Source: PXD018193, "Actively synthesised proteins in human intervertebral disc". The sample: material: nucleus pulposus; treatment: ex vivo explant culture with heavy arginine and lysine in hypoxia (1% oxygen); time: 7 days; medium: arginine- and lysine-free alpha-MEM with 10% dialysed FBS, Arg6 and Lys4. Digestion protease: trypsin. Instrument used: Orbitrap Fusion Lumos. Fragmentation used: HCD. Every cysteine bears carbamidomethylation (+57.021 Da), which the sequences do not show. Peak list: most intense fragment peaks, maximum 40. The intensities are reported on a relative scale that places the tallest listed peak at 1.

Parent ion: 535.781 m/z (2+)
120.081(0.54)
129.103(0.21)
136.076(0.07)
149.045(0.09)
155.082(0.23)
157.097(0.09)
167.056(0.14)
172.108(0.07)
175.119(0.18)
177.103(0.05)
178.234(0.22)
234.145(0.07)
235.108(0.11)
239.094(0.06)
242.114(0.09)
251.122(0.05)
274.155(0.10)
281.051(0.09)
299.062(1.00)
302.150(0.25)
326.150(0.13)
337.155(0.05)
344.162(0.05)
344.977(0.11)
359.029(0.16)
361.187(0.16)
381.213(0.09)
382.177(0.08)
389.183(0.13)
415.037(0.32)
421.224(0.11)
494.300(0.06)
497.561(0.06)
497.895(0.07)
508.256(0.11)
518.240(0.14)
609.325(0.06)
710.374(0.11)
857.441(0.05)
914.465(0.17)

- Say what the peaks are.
  120.08 F immonium; 129.10 a1; 157.10 b1; 234.15 y2; 361.19 b3; 381.21 y3; 494.30 y4; 609.33 y5; 710.37 y6; 857.44 y7; 914.47 y8

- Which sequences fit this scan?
  (+43.01)-LGFTDLFSK
ID confidence: 90%

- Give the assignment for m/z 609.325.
  The peak at m/z 609.325 belongs to y5, i.e. the last 5 residues (DLFSK), charge 1+.

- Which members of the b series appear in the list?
  b1 and b3.

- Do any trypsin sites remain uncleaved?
  No missed sites.